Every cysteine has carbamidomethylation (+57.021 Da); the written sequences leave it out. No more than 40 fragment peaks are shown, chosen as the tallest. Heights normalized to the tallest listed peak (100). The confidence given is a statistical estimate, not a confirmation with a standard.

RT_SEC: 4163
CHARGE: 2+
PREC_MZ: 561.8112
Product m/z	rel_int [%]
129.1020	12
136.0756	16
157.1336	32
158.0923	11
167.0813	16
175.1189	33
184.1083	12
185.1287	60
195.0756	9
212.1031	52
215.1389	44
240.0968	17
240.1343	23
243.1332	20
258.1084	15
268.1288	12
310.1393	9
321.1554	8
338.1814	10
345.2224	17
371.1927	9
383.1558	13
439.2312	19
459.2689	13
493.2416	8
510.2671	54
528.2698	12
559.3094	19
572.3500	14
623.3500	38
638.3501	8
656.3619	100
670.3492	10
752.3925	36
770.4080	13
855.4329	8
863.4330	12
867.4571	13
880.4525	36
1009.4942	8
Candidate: LAAPNPPDLSK
Estimated confidence: confident
Other contenders: n/a
Modifications: none; Calculated monoisotopic mass: 1121.6081 Da; Precursor mass error: -0.2 ppm; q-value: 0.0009; Protein match: Peptidase M24 domain-containing protein (KXV57_009078, A0A229XZ62); Protein positions: 353-363; Organism: Aspergillus fumigatus; Residues the ladder does not order: L1-A2, P7-K11
Ion assignments: {"656.36": "y6", "185.13": "b2", "752.39": "y7-18", "157.13": "a2", "240.13": "int(AAP)", "559.31": "y5", "770.41": "y7", "867.46": "y8", "129.10": "y1-18", "310.14": "int(PPD)", "638.35": "y6-18"}
Another precursor seems to contribute: LEQEIATYR/2 at m/z 561.79, with y1 175.12, b2 243.13, y2 338.18, b3 371.19, y3 439.23, y4 510.27, y5 623.35, y7 880.45, y8 1009.49

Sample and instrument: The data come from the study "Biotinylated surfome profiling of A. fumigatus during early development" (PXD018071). The sample was taken from Aspergillus fumigatus CEA10. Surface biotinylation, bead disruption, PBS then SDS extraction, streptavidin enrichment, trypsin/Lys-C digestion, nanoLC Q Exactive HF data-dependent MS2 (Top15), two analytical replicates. Experimental condition: strain: CEA10; extract: SDS buffer extract. Cleavage enzyme: trypsin. The instrument in this experiment was Q Exactive HF.